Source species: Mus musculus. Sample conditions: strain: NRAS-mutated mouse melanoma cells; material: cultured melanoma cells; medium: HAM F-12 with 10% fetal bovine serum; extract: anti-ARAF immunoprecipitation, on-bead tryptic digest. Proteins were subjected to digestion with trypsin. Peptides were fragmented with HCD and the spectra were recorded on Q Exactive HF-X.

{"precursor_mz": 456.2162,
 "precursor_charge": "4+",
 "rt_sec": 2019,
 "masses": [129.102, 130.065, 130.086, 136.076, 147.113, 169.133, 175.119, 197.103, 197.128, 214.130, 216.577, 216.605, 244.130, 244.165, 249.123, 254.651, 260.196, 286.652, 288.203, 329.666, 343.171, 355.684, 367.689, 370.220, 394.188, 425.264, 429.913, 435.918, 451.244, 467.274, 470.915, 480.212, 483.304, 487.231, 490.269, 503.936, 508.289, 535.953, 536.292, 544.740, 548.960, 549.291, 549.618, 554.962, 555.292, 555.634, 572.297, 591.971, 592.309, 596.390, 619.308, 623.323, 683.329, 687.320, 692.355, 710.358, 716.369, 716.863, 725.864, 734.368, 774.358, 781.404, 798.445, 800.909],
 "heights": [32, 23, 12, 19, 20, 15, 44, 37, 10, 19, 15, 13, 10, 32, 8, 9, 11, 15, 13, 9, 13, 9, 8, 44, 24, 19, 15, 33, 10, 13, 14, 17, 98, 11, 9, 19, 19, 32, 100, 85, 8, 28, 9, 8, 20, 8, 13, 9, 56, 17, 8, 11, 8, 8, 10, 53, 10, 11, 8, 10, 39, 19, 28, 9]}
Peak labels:
mz,ion
147.113,y1+
244.165,y2+
734.368,y6+
367.689,y6++
329.666,b5++
394.188,b6++
487.231,b7++
544.740,b8++
129.102,y1-H2O+
130.086,y1-NH3+
490.269,y4-H2O+
619.308,y5-H2O+
716.369,y6-H2O+
136.076,immonium Y
What it could be:
- RSREEEWDPEYTPK (confidence 0.90)
PTMs: none | Precursor error: +1.5 ppm | Bonds covered: 6 of 13 | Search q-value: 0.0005 | Taxon: Mus musculus